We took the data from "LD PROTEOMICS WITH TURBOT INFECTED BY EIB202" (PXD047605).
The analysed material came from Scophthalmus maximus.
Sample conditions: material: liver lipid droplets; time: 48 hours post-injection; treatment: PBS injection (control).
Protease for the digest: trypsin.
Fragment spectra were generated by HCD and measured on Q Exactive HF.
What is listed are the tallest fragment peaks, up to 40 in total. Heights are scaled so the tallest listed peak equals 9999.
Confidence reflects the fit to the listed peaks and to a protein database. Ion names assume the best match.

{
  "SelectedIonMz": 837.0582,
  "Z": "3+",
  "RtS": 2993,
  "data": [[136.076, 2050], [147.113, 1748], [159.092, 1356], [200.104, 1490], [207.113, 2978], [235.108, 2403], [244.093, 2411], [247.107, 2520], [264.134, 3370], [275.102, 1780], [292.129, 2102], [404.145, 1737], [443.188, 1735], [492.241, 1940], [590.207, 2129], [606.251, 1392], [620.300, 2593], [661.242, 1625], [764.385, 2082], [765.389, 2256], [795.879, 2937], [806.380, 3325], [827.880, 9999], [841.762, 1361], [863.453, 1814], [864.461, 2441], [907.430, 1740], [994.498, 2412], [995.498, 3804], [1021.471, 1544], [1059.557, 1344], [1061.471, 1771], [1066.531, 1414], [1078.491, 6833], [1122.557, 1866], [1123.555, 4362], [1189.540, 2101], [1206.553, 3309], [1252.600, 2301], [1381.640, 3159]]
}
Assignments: y4 492.24, y5 620.30, y6 806.38, y7 907.43, y8 1021.47, y9 1078.49, y10 1206.55, b3 244.09, b5 443.19, b6 606.25, imm. Y 136.08, imm. W 159.09
Matches:
* GDAQAYVELNELQGNTWQETSR: very strong
PTMs: none; Explained intensity: 30%; Backbone bonds with an ion: 10 of 21; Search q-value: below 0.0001; Observed mass: 2508.153 Da; Stretches of unproven order: G1-A3, Q4-A5, V7-L12, E19-R22
Likely co-fragmented peptide: QYEEGAMVDM(+15.99)LLEK, charge 2, m/z 836.38; its peaks: y1 147.11, b2 292.13, y6 764.39, y7 863.45, y8 994.50, y10 1122.56